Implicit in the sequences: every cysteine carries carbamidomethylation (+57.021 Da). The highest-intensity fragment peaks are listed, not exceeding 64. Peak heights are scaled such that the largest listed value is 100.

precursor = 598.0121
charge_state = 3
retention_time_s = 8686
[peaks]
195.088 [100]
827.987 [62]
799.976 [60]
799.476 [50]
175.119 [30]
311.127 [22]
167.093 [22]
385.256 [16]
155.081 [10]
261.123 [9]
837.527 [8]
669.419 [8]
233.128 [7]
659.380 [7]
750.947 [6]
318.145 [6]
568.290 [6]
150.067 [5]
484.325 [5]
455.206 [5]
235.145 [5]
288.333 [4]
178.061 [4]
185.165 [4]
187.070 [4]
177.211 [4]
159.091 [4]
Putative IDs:
1) HGPYLQELSLIRPIR | secure, 99%
Modified residues: none | Elemental formula: C82H134N24O21 | Theoretical neutral mass: 1791.0155 Da | Error: -0.6 ppm | Explained intensity: 87% | Bond coverage: 8 of 14 | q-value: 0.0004
Fragment ions: internal-GP at 155.081, a2 at 167.093, y1 at 175.119, b2 at 195.088, internal-PY-CO at 233.128, internal-PY at 261.123, internal-GPY at 318.145, y3 at 385.256, b4 at 455.206, y8++ at 484.325, b5 at 568.290, y11++ at 669.419, y12++ at 750.947, y13++ at 799.476, y13++ 13C at 799.976, y14++ at 827.987, y7-NH3 at 837.527

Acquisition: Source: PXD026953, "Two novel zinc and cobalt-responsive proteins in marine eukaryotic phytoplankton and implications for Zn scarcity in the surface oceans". The study asks how marine diatoms respond at the proteome level to scarce zinc and cobalt, and identifies two Zn/Co responsive proteins (ZCRP-A and ZCRP-B). In this dataset, Thalassiosira pseudonana cultures grown with added zinc (no cobalt) or with a range of added cobalt (no zinc) were analysed by label-free global proteomics. The sample: organism: Thalassiosira pseudonana; strain: CCMP1335; material: whole cells; treatment: cobalt added (no zinc); time: log phase; medium: EDTA-buffered trace metal seawater medium. Enzyme used for proteolysis: trypsin. Instrument of acquisition: Q Exactive.